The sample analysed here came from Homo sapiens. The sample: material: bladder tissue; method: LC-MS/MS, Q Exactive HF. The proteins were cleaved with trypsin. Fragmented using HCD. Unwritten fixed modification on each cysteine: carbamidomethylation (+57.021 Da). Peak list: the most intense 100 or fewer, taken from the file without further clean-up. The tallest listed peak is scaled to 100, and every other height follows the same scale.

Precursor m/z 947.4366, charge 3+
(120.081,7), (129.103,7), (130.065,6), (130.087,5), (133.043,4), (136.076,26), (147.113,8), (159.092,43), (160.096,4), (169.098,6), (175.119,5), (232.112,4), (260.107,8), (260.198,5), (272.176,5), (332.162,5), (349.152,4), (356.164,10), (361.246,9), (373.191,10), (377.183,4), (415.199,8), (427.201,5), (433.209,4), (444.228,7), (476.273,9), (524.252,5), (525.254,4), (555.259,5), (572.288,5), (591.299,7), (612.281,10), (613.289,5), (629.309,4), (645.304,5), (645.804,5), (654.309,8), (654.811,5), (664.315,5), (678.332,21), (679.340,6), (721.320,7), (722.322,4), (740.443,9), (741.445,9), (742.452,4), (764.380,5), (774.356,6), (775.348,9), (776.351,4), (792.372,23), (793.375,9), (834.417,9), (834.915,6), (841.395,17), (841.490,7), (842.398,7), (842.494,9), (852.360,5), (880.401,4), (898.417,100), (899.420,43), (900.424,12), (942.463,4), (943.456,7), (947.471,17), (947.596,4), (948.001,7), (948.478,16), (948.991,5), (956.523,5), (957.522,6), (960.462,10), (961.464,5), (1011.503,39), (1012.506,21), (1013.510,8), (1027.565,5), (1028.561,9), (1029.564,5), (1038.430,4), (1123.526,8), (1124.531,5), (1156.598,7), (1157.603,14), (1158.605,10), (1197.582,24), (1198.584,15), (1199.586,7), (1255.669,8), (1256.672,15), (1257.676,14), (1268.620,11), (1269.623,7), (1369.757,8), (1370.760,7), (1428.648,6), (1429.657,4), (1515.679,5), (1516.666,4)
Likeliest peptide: QMLAQGYPAYTTSCAWLGYSDDTLK (0.99)
Chemical formula: C126H186N30O41S2 | Calculated mass: 2839.2833 Da | Precursor mass error: +1.6 ppm | Bond coverage: 21 of 24 | Source protein: Mitochondrial enolase superfamily member 1 (ENOSF1, Q7L5Y1) | Location: 181-205 | Taxon: Homo sapiens | Observed mass: 2839.288 Da | Order not shown by the fragments: Q1-M2, P8-A9
Annotated peaks:
898.417,y8
899.420,y8 13C
159.092,immonium W
1011.503,y9
136.076,immonium Y
1197.582,y10
792.372,b7
1012.506,y9 13C
678.332,y6
841.395,y7
1198.584,y10 13C
900.424,y8 13C2
1268.620,y11
960.462,b9
373.191,b3
356.164,b3-NH3
612.281,b6-NH3
793.375,b7 13C
476.273,y4
361.246,y3
775.348,b7-NH3
1123.526,b10
147.113,y1
260.107,b2
1013.510,y9 13C2
591.299,y5
1269.623,y11 13C
444.228,b4
842.398,y7 13C
129.103,y1-H2O
1199.586,y10 13C2
169.098,int(PA)
774.356,b7-H2O
1428.648,y12
679.340,y6 13C
572.288,b5
332.162,int(YPA)
1515.679,y13
427.201,b4-NH3
1124.531,b10 13C
961.464,b9 13C
130.087,y1-NH3
613.289,b6-NH3 13C
260.198,y2
764.380,a7
555.259,b5-NH3
160.096,immonium W 13C
433.209,int(PAYT)
1429.657,y12 13C
232.112,a2
133.043,immonium C(cam)
629.309,b6
880.401,y8-H2O
776.351,b7-NH3 13C
349.152,int(QGY)
Likely co-fragmented peptide: AFTGFIVEADTPGIQIGR/2 at m/z 946.50, with y1 175.119, b4 377.183, b5 524.252, y7 740.443, y8 841.490, y9 956.523, y11 1156.598, y12 1255.669